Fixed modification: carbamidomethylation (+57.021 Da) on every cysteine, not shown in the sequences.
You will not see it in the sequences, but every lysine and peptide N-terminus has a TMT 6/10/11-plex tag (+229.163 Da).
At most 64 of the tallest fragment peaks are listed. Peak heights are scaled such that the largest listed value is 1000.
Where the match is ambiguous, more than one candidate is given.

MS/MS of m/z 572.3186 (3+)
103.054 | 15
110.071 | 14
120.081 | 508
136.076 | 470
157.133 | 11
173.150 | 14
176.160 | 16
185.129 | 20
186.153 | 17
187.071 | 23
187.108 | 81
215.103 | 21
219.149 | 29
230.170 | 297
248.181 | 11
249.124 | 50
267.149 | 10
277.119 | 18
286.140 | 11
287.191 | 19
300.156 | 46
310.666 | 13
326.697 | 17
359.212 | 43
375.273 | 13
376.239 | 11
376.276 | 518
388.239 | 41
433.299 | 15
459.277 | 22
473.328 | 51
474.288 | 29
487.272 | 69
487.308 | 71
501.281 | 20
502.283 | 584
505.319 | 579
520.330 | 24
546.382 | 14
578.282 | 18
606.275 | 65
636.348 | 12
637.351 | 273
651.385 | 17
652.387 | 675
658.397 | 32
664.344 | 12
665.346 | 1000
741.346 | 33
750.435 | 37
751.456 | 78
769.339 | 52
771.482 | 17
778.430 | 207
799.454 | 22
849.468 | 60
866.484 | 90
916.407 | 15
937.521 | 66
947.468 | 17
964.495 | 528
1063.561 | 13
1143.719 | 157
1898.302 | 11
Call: GTNYLADVFEK - 0.99
Modified residues: only the fixed ones | Precursor error: -0.2 ppm | Intensity explained: 88% | Bond coverage: 10 of 10 | Protein match: Protein S100-A7 (S100A7, P31151) | Protein positions: 51-61 | Taxon: Homo sapiens
Assignments: {"120.081": "imm. F", "136.076": "imm. Y", "157.133": "int(LA-28)", "185.129": "int(LA)", "187.071": "int(AD)", "187.108": "int(DV-28)", "215.103": "int(DV)", "230.170": "tag ion", "249.124": "int(FE-28)", "277.119": "int(FE)", "286.140": "int(ADV)", "287.191": "b1", "300.156": "int(LAD)", "326.697": "y3^2", "376.276": "y1", "388.239": "b2", "474.288": "a3", "487.308": "y2-18", "502.283": "b3", "505.319": "y2", "637.351": "a4", "652.387": "y3", "665.346": "b4", "750.435": "a5", "751.456": "y4", "778.430": "b5", "849.468": "b6", "866.484": "y5", "937.521": "y6", "947.468": "b7-17", "964.495": "b7", "1063.561": "b8"}

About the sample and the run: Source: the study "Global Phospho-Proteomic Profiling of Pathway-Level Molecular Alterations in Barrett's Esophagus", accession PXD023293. Sample species: Homo sapiens. Sample details: material: esophageal biopsy; multiplexed: Barrett's esophagus, paired adjacent normal and non-Barrett's control biopsies. The peptides come from proteins digested with trypsin. Instrument = Q Exactive HF-X. Where isotope peaks gave a fragment's charge, it was converted to its singly charged m/z.